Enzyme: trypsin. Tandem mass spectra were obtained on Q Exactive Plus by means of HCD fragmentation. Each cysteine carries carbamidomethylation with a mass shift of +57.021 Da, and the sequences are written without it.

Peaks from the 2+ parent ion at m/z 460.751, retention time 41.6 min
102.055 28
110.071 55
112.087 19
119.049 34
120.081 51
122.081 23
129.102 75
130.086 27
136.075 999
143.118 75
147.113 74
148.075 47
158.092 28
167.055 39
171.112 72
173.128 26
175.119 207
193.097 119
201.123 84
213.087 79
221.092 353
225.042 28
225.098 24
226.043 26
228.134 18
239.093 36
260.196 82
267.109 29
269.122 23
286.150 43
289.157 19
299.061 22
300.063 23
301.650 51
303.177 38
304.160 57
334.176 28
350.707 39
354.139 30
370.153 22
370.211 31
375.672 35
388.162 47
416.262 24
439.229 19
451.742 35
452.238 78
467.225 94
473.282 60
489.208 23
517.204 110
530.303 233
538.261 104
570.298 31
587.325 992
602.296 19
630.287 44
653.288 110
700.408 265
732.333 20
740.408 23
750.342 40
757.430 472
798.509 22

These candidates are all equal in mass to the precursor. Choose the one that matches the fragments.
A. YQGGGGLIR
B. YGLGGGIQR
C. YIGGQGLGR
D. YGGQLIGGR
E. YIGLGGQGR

B, i.e. YGLGGGIQR. Counting the matched b and y ions gives 2 for A, 11 for B, 5 for C, 6 for D and 4 for E.

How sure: 99%
Explained peaks: 112.087 (immonium R-NH3), 136.075 (immonium Y), 143.118 (int. GL-CO), 158.092 (y(1)-NH3), 171.112 (int. GL), 175.119 (y(1)), 193.097 (a(2)), 221.092 (b(2)), 228.134 (int. GLG), 286.150 (y(2)-NH3), 303.177 (y(2)), 334.176 (b(3)), 350.707 (y(7)++), 416.262 (y(3)), 451.742 (precursor-H2O++), 452.238 (precursor-NH3++), 473.282 (y(4)), 530.303 (y(5)), 570.298 (y(6)-NH3), 587.325 (y(6)), 700.408 (y(7)), 740.408 (y(8)-NH3), 757.430 (y(8))
Likely co-fragmented peptide: YSHEIPDAYER (3+, m/z 460.55): 304.160 (y(2)), 388.162 (b(3)), 467.225 (y(3)), 517.204 (b(4)), 538.261 (y(4)), 630.287 (b(5)), 653.288 (y(5)), 750.342 (y(6))